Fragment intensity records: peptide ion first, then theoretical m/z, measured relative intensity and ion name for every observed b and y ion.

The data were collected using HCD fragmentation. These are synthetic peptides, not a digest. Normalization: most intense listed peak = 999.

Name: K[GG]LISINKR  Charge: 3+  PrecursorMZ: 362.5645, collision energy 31
175.119 ... 190 "y1"
303.214 ... 100 "y2"
309.190 ... 150 "y5 2+"
365.732 ... 120 "y6 2+"
417.257 ... 410 "y3"
422.274 ... 90 "y7 2+"
469.313 ... 50 "b3"
530.341 ... 150 "y4"
556.345 ... 50 "b4"
617.373 ... 999 "y5"
730.457 ... 400 "y6"
843.541 ... 150 "y7"

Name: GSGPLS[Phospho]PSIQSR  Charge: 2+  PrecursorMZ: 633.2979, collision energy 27
145.061 ... 10 "b2"
175.119 ... 70 "y1"
262.151 ... 160 "y2"
299.135 ... 40 "b4"
390.210 ... 190 "y3"
412.219 ... 90 "b5"
503.294 ... 110 "y4"
532.760 ... 619 "y9 2+"
561.271 ... 519 "y10 2+"
590.326 ... 160 "y5"
604.787 ... 70 "y11 2+"
687.378 ... 999 "y6"
854.377 ... 260 "y7"
967.461 ... 40 "y8"
1064.514 ... 40 "y9"

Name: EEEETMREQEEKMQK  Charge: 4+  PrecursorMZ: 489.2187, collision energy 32
147.113 ... 500 "y1"
259.092 ... 219 "b2"
267.657 ... 78 "y4 2+"
275.171 ... 109 "y2"
332.178 ... 140 "y5 2+"
402.536 ... 125 "y9 3+"
406.212 ... 297 "y3"
446.216 ... 265 "y10 3+"
479.899 ... 999 "y11 3+"
522.913 ... 328 "y12 3+"
534.307 ... 203 "y4"
565.927 ... 156 "y13 3+"
603.301 ... 546 "y9 2+"
663.349 ... 203 "y5"
668.821 ... 500 "y10 2+"
719.345 ... 718 "y11 2+"
783.866 ... 265 "y12 2+"
792.392 ... 203 "y6"
904.377 ... 140 "b14 2+"

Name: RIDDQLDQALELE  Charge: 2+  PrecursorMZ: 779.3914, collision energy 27
148.060 ... 190 "y1"
261.145 ... 749 "y2"
385.219 ... 40 "b3"
390.187 ... 100 "y3"
428.712 ... 90 "b7 2+"
492.741 ... 270 "b8 2+"
500.246 ... 70 "b4"
503.271 ... 50 "y4"
528.259 ... 999 "b9 2+"
574.308 ... 50 "y5"
584.801 ... 280 "b10 2+"
628.305 ... 80 "b5"
649.323 ... 220 "b11 2+"
741.389 ... 170 "b6"
856.416 ... 170 "b7"
984.474 ... 270 "b8"
1055.512 ... 739 "b9"
1168.596 ... 450 "b10"
1297.638 ... 849 "b11"

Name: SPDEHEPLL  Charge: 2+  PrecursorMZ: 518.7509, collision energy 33
132.102 ... 436 "y1"
185.092 ... 213 "b2"
245.186 ... 159 "y2"
283.614 ... 32 "b5 2+"
300.119 ... 74 "b3"
342.239 ... 234 "y3"
348.135 ... 234 "b6 2+"
396.662 ... 914 "b7 2+"
429.162 ... 42 "b4"
453.204 ... 74 "b8 2+"
471.281 ... 21 "y4"
475.235 ... 181 "y8 2+"
566.221 ... 255 "b5"
608.340 ... 32 "y5"
695.263 ... 999 "b6"
737.383 ... 21 "y6"
792.316 ... 319 "b7"
852.410 ... 85 "y7"
905.400 ... 266 "b8"
949.463 ... 21 "y8"

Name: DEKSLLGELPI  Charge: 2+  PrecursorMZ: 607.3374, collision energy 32
132.102 ... 10 "y1"
229.155 ... 999 "y2"
245.077 ... 10 "b2"
342.239 ... 40 "y3"
373.172 ... 10 "b3"
573.288 ... 20 "b5"
686.372 ... 40 "b6"
872.436 ... 70 "b8"
985.520 ... 90 "b9"

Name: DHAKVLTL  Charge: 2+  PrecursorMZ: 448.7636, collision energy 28
132.102 ... 919 "y1"
233.150 ... 839 "y2"
253.093 ... 999 "b2"
324.130 ... 230 "b3"
383.216 ... 450 "b7 2+"
391.250 ... 360 "y7 2+"
452.225 ... 170 "b4"
551.294 ... 390 "b5"
573.397 ... 220 "y5"
644.434 ... 460 "y6"
664.378 ... 539 "b6"
765.425 ... 190 "b7"

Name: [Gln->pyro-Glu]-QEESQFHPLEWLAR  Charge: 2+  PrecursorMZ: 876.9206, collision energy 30
175.119 ... 70 "y1"
241.082 ... 40 "b2"
246.156 ... 50 "y2"
359.240 ... 40 "y3"
370.124 ... 110 "b3"
442.753 ... 10 "y7 2+"
457.157 ... 70 "b4"
511.283 ... 90 "y8 2+"
545.319 ... 120 "y4"
584.817 ... 30 "y9 2+"
585.215 ... 100 "b5"
648.846 ... 20 "y10 2+"
674.362 ... 60 "y5"
692.362 ... 80 "y11 2+"
732.284 ... 100 "b6"
756.883 ... 30 "y12 2+"
787.446 ... 40 "y6"
869.342 ... 280 "b7"
884.499 ... 999 "y7"
1021.558 ... 240 "y8"
1079.479 ... 30 "b9"
1168.626 ... 90 "y9"
1208.522 ... 50 "b10"
1394.601 ... 20 "b11"
1507.685 ... 20 "b12"
1578.722 ... 20 "b13"

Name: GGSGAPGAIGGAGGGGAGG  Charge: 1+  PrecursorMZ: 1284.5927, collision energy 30
330.141 ... 110 "b5"
375.162 ... 70 "y6"
427.194 ... 70 "b6"
432.184 ... 220 "y7"
503.221 ... 130 "y8"
555.252 ... 160 "b8"
560.242 ... 230 "y9"
617.264 ... 999 "y10"
668.336 ... 460 "b9"
725.358 ... 210 "b10"
730.348 ... 210 "y11"
782.379 ... 180 "b11"
853.416 ... 320 "b12"
910.438 ... 110 "b13"
955.459 ... 260 "y14"
967.459 ... 100 "b14"
1024.481 ... 140 "b15"
1081.502 ... 100 "b16"
1152.539 ... 180 "b17"
1209.561 ... 70 "b18"

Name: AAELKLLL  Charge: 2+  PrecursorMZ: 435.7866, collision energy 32
132.102 ... 709 "y1"
143.081 ... 999 "b2"
245.186 ... 140 "y2"
272.124 ... 370 "b3"
358.270 ... 20 "y3"
385.208 ... 190 "b4"
486.365 ... 410 "y4"
513.303 ... 80 "b5"
599.449 ... 300 "y5"
626.387 ... 430 "b6"
728.492 ... 210 "y6"
739.471 ... 120 "b7"
799.529 ... 60 "y7"

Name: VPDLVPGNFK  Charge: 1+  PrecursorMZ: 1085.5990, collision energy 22
425.239 ... 50 "b4"
524.308 ... 100 "b5"
562.298 ... 999 "y5"
661.367 ... 50 "y6"
774.451 ... 80 "y7"
792.425 ... 40 "b8"
889.478 ... 70 "y8"
939.493 ... 60 "b9"
986.531 ... 20 "y9"

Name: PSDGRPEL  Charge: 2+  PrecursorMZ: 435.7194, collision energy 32
132.102 ... 30 "y1"
185.092 ... 60 "b2"
300.119 ... 20 "b3"
358.197 ... 100 "y3"
370.172 ... 20 "b7 2+"
571.320 ... 410 "y5"
686.347 ... 310 "y6"
773.379 ... 999 "y7"

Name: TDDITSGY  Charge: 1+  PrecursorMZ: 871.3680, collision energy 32
182.081 ... 60 "y1"
217.082 ... 120 "b2"
239.103 ... 160 "y2"
326.135 ... 70 "y3"
332.109 ... 999 "b3"
427.182 ... 110 "y4"
445.193 ... 110 "b4"
546.241 ... 80 "b5"
633.273 ... 10 "b6"
690.294 ... 10 "b7"

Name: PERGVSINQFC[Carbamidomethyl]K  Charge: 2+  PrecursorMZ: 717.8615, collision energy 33
147.113 ... 300 "y1"
227.103 ... 30 "b2"
307.143 ... 999 "y2"
313.666 ... 20 "b6 2+"
383.204 ... 120 "b3"
427.230 ... 200 "b8 2+"
440.225 ... 20 "b4"
454.212 ... 370 "y3"
491.259 ... 440 "b9 2+"
539.294 ... 190 "b5"
564.793 ... 90 "b10 2+"
582.270 ... 60 "y4"
604.814 ... 150 "y10 2+"
626.326 ... 130 "b6"
696.313 ... 160 "y5"
739.410 ... 310 "b7"
809.397 ... 60 "y6"
853.453 ... 539 "b8"
896.429 ... 90 "y7"
981.511 ... 649 "b9"
1052.519 ... 80 "y9"
1128.580 ... 430 "b10"
1288.610 ... 50 "b11"